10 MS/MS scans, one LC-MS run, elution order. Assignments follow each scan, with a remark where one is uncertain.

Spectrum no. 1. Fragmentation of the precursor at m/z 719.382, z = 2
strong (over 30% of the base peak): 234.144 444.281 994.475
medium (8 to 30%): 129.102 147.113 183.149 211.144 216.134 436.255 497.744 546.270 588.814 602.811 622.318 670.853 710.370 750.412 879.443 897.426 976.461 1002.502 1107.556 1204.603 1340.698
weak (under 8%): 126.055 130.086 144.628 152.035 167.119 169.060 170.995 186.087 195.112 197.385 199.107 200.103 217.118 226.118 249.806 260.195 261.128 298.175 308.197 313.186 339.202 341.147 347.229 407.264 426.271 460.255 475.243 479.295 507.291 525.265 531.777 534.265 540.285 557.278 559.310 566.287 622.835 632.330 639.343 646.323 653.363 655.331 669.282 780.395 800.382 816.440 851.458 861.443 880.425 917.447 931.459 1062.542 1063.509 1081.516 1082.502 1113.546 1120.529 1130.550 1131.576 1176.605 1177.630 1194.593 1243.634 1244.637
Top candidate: PPLQADKEDPISK
Confidence: very strong
Alternative assignments: none
Peak identities:
129.102  y1-H2O
130.086  y1-NH3
147.113  y1
167.119  a2
183.149  int(PL-CO)
195.112  b2
200.103  int(QA)
211.144  int(PL)
216.134  y2-H2O
217.118  y2-NH3
234.144  y2
298.175  int(PIS)
308.197  b3
313.186  int(LQA)
339.202  int(PLQ)
347.229  y3
426.271  y4-H2O
436.255  b4
444.281  y4
479.295  a5
497.744  b9++
507.291  b5
525.265  int(PLQAD)
546.270  b10++
557.278  y10-NH3++
559.310  y5
602.811  b11++
622.318  b6
646.323  b12++
653.363  int(PLQADK)
670.853  y12++
710.370  p-H2O++
750.412  b7
816.440  y7
851.458  a8
861.443  b8-H2O
879.443  b8
931.459  y8
976.461  b9-H2O
994.475  b9
1002.502  y9
1113.546  y10-NH3
1130.550  y10
1204.603  b11
1243.634  y11
1244.637  y11 iso1
1340.698  y12

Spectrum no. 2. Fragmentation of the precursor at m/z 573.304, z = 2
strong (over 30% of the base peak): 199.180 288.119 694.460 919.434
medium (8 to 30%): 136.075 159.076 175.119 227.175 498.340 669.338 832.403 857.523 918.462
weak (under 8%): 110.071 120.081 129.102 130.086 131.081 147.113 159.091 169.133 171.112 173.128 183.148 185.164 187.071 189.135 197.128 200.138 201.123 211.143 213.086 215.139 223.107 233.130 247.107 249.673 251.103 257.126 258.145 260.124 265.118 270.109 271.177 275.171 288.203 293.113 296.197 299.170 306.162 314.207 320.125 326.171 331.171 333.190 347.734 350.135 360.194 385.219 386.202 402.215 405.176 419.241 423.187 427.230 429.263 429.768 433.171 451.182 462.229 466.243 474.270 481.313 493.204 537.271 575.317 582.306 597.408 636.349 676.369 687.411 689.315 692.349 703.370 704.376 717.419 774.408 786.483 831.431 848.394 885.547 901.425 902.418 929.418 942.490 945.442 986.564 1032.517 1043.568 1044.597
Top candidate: LISYSYMVR(me)
Confidence: moderate
Alternative assignments: none
Peak identities:
136.075  immonium Y
189.135  y1
199.180  a2
227.175  b2
271.177  y2-NH3
288.203  y2
296.197  b3-H2O
314.207  b3
326.171  y5-H2O++
402.215  y3-NH3
419.241  y3
582.306  y4
669.338  y5
832.403  y6
901.425  y7-H2O
919.434  y7
1032.517  y8

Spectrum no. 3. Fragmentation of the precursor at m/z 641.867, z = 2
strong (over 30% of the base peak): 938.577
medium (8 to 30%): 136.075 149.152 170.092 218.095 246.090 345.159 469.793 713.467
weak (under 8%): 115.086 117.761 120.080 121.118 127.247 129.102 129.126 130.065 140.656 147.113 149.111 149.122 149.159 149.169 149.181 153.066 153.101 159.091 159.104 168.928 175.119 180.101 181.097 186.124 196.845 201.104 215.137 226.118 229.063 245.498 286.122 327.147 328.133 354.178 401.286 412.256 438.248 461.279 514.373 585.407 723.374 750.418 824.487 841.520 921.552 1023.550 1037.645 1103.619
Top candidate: NMVPQQALVIR(me)
Confidence: weak
Alternative assignments: none
Peak identities:
218.095  a2
226.118  int(PQ)
229.063  b2-NH3
246.090  b2
327.147  b3-H2O
328.133  b3-NH3
345.159  b3
354.178  int(PQQ)
401.286  y3
412.256  int(QALV)
461.279  y8-NH3++
469.793  y8++
514.373  y4
585.407  y5
713.467  y6
841.520  y7
921.552  y8-NH3
938.577  y8
1037.645  y9

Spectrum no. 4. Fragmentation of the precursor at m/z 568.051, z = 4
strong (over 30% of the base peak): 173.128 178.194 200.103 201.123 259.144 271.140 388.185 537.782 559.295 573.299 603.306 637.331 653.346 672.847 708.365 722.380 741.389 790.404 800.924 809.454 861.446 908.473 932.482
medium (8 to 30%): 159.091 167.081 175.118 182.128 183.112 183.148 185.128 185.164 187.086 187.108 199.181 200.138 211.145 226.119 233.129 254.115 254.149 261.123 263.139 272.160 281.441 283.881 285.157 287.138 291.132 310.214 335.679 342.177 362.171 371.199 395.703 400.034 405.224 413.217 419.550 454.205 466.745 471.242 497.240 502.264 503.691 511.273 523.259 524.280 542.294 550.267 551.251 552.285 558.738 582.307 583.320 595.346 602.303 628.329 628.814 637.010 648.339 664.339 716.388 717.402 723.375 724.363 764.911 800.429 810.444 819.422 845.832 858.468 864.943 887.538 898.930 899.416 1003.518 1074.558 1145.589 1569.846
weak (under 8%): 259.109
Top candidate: TVAAQAQALAAQAAAAAHAAQAHR
Confidence: very strong
Alternative assignments: none
Peak identities:
173.128  a2
175.118  y1
183.112  b2-H2O
185.128  int(AL)
200.103  int(AQ)
201.123  b2
254.149  b3-H2O
271.140  int(AAQ)
272.160  b3
285.157  int(AAAA)
342.177  int(AAQA)
395.703  y7++
466.745  y9++
502.264  y10++
511.273  y4
524.280  b6-H2O
537.782  y11++
542.294  b6
573.299  y12++
582.307  y5
628.814  y13-NH3++
637.331  y13++
653.346  y6
664.339  y14-NH3++
672.847  y14++
708.365  y15++
724.363  b8-NH3
741.389  b8
764.911  y16++
790.404  y7
800.429  y17++
800.924  y17++ iso1
861.446  y8
908.473  b10-NH3
932.482  y9
1003.518  y10
1074.558  y11
1145.589  y12

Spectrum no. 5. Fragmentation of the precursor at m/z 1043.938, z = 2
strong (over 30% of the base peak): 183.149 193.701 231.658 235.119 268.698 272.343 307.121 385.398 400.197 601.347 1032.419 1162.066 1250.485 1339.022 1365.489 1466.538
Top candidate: LGSSYITDSMVEDC(cam)EPHF
Confidence: strong
Alternative assignments: none
Peak identities:
400.197  y3
1032.419  y8
1250.485  y10
1365.489  y11
1466.538  y12

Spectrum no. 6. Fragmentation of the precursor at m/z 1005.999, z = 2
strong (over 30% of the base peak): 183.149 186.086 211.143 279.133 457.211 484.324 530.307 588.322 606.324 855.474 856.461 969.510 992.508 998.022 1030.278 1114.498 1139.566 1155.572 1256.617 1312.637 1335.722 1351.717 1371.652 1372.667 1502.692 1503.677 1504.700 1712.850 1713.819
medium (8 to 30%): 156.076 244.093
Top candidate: ANIPIMDTGENPEVPFPR(me)
Confidence: strong
Alternative assignments: none
Peak identities:
186.086  b2
457.211  int(PIMD)
530.307  y4
855.474  y7
969.510  y8
1155.572  y10
1256.617  y11
1371.652  y12
1372.667  y12 iso1
1502.692  y13
1712.850  y15

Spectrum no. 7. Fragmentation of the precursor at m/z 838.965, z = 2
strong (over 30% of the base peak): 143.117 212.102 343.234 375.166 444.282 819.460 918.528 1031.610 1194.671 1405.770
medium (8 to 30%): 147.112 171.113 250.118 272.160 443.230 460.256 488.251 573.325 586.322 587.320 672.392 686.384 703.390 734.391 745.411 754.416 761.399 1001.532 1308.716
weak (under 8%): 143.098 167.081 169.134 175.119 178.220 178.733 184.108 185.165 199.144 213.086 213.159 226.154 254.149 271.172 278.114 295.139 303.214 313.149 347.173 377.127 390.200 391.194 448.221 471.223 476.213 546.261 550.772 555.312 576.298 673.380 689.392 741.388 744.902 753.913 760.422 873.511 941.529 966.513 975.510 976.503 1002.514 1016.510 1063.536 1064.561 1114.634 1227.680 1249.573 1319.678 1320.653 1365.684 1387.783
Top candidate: GLTPNYIVFVETPVK
Confidence: very strong
Alternative assignments: none
Peak identities:
143.117  a2
147.112  y1
171.113  b2
184.108  int(PN-CO)
185.165  int(IV-CO)
212.102  int(PN)
213.159  int(IV)
250.118  int(NY-CO)
254.149  b3-H2O
272.160  b3
278.114  int(NY)
295.139  int(TPN-H2O)
313.149  int(TPN)
343.234  y3
375.166  int(PNY)
391.194  int(NYI)
444.282  y4
476.213  int(TPNY)
488.251  int(PNYI)
555.312  y5-H2O
573.325  y5
587.320  int(PNYIV)
672.392  y6
703.390  y12++
734.391  int(PNYIVF)
741.388  b7-H2O
744.902  y13-H2O++
753.913  y13++
754.416  y13++ iso1
819.460  y7
918.528  y8
1031.610  y9
1194.671  y10
1308.716  y11
1405.770  y12

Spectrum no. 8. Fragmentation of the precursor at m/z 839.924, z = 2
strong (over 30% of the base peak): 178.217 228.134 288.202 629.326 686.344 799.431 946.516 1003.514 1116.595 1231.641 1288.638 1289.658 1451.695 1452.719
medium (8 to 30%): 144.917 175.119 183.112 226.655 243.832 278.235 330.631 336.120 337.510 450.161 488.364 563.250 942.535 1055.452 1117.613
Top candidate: INYGDLGFLGPEDLR
Confidence: very strong
Alternative assignments: none
Peak identities:
175.119  y1
228.134  b2
288.202  y2
336.120  int(YGD)
450.161  int(NYGD)
563.250  b5
629.326  y5
686.344  y6
799.431  y7
946.516  y8
1003.514  y9
1116.595  y10
1231.641  y11
1288.638  y12
1451.695  y13

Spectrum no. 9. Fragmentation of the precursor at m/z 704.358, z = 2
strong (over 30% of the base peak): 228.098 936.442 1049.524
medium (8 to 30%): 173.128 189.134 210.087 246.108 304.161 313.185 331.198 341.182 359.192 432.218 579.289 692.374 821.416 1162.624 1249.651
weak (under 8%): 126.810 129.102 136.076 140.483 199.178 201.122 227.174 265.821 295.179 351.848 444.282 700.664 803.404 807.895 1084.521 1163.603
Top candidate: ASSIIDELFQDR(me)
Confidence: strong
Alternative assignments: none
Peak identities:
173.128  int(SI-CO)
189.134  y1
199.178  int(II-CO)
201.122  int(SI)
227.174  int(II)
228.098  b3-H2O
246.108  b3
304.161  y2
331.198  a4
341.182  b4-H2O
359.192  b4
432.218  y3
579.289  y4
692.374  y5
803.404  y6-H2O
821.416  y6
936.442  y7
1049.524  y8
1249.651  y10

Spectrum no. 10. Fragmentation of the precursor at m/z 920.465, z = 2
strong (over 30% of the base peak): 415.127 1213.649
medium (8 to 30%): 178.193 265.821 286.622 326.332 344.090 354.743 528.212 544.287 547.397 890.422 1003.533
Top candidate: C(pyrocam)AEALVPLLSNVNVSDR
Confidence: weak
Alternative assignments: none
Peak identities:
344.090  b3
415.127  b4
528.212  b5
890.422  y8
1213.649  y11

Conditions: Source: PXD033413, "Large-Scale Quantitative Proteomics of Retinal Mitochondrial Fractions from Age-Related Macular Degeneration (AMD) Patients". The biological material was derived from Homo sapiens. Experimental condition: material: retinal pigment epithelium, organelle-enriched fraction; clinical group: no AMD (Minnesota Grading System stage 1). Peptides were produced with trypsin as the protease. The instrument in this experiment was Orbitrap Fusion Lumos.